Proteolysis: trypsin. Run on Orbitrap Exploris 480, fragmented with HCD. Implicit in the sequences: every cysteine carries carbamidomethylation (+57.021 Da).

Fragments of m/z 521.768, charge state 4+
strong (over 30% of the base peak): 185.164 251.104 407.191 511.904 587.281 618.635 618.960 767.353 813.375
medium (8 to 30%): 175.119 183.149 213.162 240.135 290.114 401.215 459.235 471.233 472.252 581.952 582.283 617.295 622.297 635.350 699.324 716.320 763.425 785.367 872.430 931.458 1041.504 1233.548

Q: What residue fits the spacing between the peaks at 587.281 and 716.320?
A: Gap: 129.039 | Match: glutamate (E) | Residue mass: 129.043

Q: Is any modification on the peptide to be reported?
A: No modifications to list.

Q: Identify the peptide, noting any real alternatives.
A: VIQPLHYYEKPEDAPER
Confidence: almost certain

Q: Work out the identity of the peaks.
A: 185.164 = a2, 813.375 = y7, 407.191 = y7^2+, 767.353 = y12^2+, 511.904 = y12^3+, 587.281 = y5, 582.283 = y14^3+ isotope, 472.252 = y4, 617.295 = y10^2+, 872.430 = y14^2+, 716.320 = y6, 401.215 = y3, 581.952 = y14^3+, 175.119 = y1, 213.162 = b2, 471.233 = y8^2+

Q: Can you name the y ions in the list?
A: y1, y3, y4, y5, y6, y7, y8, y10, y12 and y14.

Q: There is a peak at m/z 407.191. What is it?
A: m/z 407.191 is due to y7^2+, that is, the last 7 residues (PEDAPER), charge 2+.

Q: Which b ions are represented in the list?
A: b2.

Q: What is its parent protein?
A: NADPH-dependent FMN reductase-like domain-containing protein (BV898_19290, A0A9X6NKL3, Hypsibius exemplaris), residues 55 to 71.